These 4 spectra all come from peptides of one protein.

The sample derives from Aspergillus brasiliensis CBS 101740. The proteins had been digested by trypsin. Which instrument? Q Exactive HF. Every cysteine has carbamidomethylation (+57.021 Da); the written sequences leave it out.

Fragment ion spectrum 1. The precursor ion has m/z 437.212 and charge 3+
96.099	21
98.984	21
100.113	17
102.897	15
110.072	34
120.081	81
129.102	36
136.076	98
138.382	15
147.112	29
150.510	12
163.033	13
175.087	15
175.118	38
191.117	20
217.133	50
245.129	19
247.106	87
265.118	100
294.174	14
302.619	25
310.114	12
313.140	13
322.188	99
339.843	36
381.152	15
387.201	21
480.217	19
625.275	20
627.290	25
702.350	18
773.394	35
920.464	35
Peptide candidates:
1. EYPFADGHVFK - 0.99
Peaks accounted for:
147.112: y1
294.174: y5^2
702.350: y6
773.394: y7
387.201: y7^2
920.464: y8
339.843: y9^3
129.102: y1-18
265.118: a2
217.133: int PF-28
245.129: int PF
310.114: int DGH
381.152: int ADGH
625.275: int PFADGH
110.072: imm H
120.081: imm F
136.076: imm Y

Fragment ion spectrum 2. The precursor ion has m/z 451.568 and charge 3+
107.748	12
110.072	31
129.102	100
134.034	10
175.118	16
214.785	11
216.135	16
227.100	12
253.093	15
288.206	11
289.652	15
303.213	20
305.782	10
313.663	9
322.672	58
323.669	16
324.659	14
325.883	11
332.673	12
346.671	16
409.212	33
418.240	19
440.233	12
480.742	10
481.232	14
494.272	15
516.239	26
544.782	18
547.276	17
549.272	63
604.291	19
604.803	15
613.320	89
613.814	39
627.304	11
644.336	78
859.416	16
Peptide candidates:
1. KLDHTNPEDRK - 0.99
Peaks accounted for:
303.213: y2
418.240: y3
547.276: y4
644.336: y5
322.672: y5^2
859.416: y7
494.272: b4
129.102: y1-18
627.304: y5-17
313.663: y5-18^2
604.291: y10-17^2
289.652: b5-17^2
346.671: b6-17^2
110.072: imm H

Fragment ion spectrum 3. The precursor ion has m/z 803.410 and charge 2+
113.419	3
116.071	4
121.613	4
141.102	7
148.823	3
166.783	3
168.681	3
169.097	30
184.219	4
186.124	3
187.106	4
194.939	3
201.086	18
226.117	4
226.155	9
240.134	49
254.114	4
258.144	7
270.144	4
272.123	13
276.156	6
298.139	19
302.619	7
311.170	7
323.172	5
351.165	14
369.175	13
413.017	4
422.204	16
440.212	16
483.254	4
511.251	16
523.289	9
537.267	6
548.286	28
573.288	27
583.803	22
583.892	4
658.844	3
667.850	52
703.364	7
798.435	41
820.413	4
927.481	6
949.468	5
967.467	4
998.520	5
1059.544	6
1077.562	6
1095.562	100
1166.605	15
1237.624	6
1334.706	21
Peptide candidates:
1. EAAPAAPAEPKPAEEK - 0.99
Peaks accounted for:
276.156: y2
573.288: y5
798.435: y7
927.481: y8
998.520: y9
1095.562: y10
548.286: y10^2
1166.605: y11
583.803: y11^2
1237.624: y12
1334.706: y13
667.850: y13^2
703.364: y14^2
201.086: b2
272.123: b3
369.175: b4
440.212: b5
511.251: b6
258.144: y2-18
1077.562: y10-18
658.844: y13-18^2
254.114: b3-18
351.165: b4-18
422.204: b5-18
483.254: a6
141.102: int AP-28
169.097: int AP
226.155: int PK
240.134: int AAP
298.139: int PAE
311.170: int AAPA
523.289: int PAEPK
537.267: int PAAPAE

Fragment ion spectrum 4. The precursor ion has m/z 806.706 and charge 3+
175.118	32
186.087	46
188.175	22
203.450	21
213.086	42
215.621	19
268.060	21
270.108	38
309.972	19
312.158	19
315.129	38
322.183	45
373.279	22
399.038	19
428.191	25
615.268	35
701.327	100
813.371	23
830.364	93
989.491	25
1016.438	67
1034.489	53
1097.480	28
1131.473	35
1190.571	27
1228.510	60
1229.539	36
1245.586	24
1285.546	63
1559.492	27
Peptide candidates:
1. GQEFKPAFEVGPDWESYEFR - 0.99
Peaks accounted for:
175.118: y1
322.183: y2
701.327: y5
830.364: y6
1016.438: y7
1131.473: y8
1228.510: y9
1285.546: y10
186.087: b2
315.129: b3
1034.489: b9
1190.571: b11
213.086: int PD
270.108: int GPD

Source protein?
Elongation factor 1-gamma (ASPBRDRAFT_132450, A0A1L9UBW1).

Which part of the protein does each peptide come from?
EAAPAAPAEPKPAEEK (231-246), GQEFKPAFEVGPDWESYEFR (351-370), KLDHTNPEDRK (371-381), EYPFADGHVFK (399-409).

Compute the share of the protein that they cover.
14%, that is 58 of 409 residues.